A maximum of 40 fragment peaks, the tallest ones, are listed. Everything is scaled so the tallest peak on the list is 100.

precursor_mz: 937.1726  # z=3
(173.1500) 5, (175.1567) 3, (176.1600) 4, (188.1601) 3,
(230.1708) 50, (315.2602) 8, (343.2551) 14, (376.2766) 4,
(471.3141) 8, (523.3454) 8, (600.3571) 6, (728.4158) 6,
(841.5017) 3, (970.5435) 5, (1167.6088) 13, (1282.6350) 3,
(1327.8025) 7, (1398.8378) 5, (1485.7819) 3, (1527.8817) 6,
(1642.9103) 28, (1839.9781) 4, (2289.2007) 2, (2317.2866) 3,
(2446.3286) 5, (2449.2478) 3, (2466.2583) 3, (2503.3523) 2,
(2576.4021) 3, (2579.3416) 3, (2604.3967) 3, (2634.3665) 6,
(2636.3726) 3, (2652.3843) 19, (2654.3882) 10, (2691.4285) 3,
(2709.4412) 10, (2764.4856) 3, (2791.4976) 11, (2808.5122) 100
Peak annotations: 230.1708 is cleaved tag, 315.2602 is a_1, 343.2551 is b_1, 471.3141 is b_2, 600.3571 is b_3, 728.4158 is b_4, 841.5017 is b_5, 970.5435 is b_6, 1167.6088 is y_10, 1282.6350 is y_11, 1327.8025 is b_7, 1398.8378 is b_8, 1527.8817 is b_9, 1642.9103 is b_10, 1839.9781 is y_14, 2449.2478 is y_19-H2O
Leading candidate: [TMT6plex]-LQEQLEK[TMT6plex]AEDGSSSK[TMT6plex]EGTSV
Est. probability: 0.99
Other possibilities: none
Formula: C110[13C]12H204N27[15N]3O44
Monoisotopic mass: 2808.4961 Da
Explained intensity: 44%
Cleavages seen: 10 of 19
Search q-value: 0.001
Source protein: Ribosome-binding protein 1 (RRBP1, Q9P2E9)
Residues: 1391-1410
Observed mass: 2808.496 Da

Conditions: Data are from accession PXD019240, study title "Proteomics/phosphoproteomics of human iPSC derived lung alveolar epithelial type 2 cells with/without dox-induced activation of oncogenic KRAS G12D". Taxon: Homo sapiens. Sample conditions: strain: iPSC line with NKX2-1 GFP and SFTPC tdTomato reporters; material: iPSC-derived alveolar epithelial type 2 cells; genotype: doxycycline-inducible KRAS G12D in AAVS1; extract: whole proteome; tmt mix: doxycycline vs vehicle. The digestion used trypsin. Spectra from Q Exactive HF-X. Fragments with a clear isotope pattern were recalculated as singly charged ions.